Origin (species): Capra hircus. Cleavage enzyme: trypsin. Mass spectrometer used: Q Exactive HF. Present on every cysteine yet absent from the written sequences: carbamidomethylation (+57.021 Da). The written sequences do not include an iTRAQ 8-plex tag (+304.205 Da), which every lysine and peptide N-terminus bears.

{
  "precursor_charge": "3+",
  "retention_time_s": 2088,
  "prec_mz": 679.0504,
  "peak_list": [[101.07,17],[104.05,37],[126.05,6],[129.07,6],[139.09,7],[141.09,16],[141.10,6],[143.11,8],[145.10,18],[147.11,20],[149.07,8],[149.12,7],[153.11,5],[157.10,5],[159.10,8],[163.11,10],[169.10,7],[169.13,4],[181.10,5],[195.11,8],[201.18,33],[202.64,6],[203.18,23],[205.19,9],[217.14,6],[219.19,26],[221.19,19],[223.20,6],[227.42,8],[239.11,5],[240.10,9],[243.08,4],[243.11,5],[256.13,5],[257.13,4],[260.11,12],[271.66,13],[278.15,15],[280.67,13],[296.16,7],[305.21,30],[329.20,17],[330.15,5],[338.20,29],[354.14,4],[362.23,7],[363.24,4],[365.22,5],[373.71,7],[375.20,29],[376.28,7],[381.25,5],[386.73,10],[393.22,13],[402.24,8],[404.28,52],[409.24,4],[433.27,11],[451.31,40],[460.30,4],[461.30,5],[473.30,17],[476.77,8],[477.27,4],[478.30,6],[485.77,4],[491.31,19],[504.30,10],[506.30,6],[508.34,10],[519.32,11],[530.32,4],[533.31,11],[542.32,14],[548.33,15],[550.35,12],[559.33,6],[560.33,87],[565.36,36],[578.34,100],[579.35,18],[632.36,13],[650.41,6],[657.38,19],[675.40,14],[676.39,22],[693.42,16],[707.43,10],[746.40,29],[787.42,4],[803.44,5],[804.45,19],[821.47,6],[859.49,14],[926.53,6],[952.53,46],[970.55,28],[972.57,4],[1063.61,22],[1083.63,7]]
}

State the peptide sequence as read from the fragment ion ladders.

The precursor at m/z 679.0504, charge 3+, has a neutral mass of 2034.129 Da.

The y-ion series, read from the C-terminus, with a start of 19.018 (water plus a proton):
y1 451.31: +432.29 = K(+304.21)
y2 565.36: +114.05 = N
y3 693.42: +128.06 = Q
y4 821.47: +128.05 = Q
The gap from the last y ion to the whole peptide (MH+) is 1213.67, which corresponds to residues left unassigned

The b series is read from the N-terminus and starts from a proton (1.007):
b1 404.28: +403.27 = V with the terminal +304.21
b2 491.31: +87.03 = S
b3 578.34: +87.03 = S
b4 675.40: +97.06 = P
b? 970.55: +295.15 = residues left unassigned
b? 1083.63: +113.08 = L/I

Between the cleavages of b 1083.63 and y 821.47, by the precursor mass: 131.04 = M

Reading, N- to C-terminus: VSSP<gap 295.15>LMQQNK (unresolved stretches are given as masses). Read L as L or I.

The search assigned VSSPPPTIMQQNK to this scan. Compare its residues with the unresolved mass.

295.15: PPT, 295.153 by calculation
Its calculated mass is 2034.139 Da, and the precursor gives 2034.129.

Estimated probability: 99%
Peak annotations: 578.34 b3+ | 560.33 b3-H2O+ | 404.28 b1+ | 952.53 y5+ | 451.31 y1+ | 104.05 imm. M | 565.36 y2+ | 970.55 b7+ | 676.39 y3-NH3+ | 491.31 b2+ | 804.45 y4-NH3+ | 657.38 b4-H2O+ | 101.07 imm. Q | 473.30 b2-H2O+ | 693.42 y3+ | 548.33 y2-NH3+ | 278.15 internal-PPT-H2O | 675.40 b4+ | 632.36 y8++ | 260.11 internal-MQ | 550.35 a3+ | 533.31 y6++ | 195.11 internal-PP | 296.16 internal-PPT | 1083.63 b8+ | 376.28 a1+ | 821.47 y4+ | 243.11 internal-QN | 409.24 internal-PPTI